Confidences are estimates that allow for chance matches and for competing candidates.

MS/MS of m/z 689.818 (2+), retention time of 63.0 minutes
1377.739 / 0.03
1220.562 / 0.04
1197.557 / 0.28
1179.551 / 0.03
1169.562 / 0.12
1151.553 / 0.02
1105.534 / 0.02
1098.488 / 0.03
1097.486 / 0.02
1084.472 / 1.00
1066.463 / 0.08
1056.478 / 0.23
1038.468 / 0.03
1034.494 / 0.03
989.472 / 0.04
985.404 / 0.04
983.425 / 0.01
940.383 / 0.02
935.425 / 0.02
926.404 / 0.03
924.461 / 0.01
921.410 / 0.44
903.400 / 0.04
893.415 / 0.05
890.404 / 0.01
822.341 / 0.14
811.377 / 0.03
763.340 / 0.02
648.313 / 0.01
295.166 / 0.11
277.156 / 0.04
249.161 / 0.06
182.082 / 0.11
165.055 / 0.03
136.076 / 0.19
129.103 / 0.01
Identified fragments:
- 182.082: y_1 +Y
- 295.166: y_2 +L
- 1105.534: y_9
- 1220.562: y_10 +D
- 822.341: b_8
- 921.410: b_9 +V
- 1084.472: b_10 +Y
- 1197.557: b_11 +L
- 277.156: y_2-H2O
- 903.400: b_9-H2O
- 1066.463: b_10-H2O
- 1179.551: b_11-H2O
- 893.415: a_9
- 1056.478: a_10
- 1169.562: a_11
- 136.076: imm. Y
Proposed sequence: GTDGGRYDVYLY, probability 99%
Theoretical neutral mass: 1377.6201 Da
Backbone bonds with an ion: 6 of 11
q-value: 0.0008
From protein: SEC23-interacting protein (SEC23IP, Q9Y6Y8)
Position in protein: 313-324
Residues the ladder does not order: G1-T2, G4-D8

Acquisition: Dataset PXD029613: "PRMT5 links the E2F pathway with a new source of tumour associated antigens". Organism: Homo sapiens. Recorded for this sample: strain: HCT116; material: colon cancer cells. The workflow contained no protease digestion step. Mass spectrometer used: Orbitrap Fusion Lumos.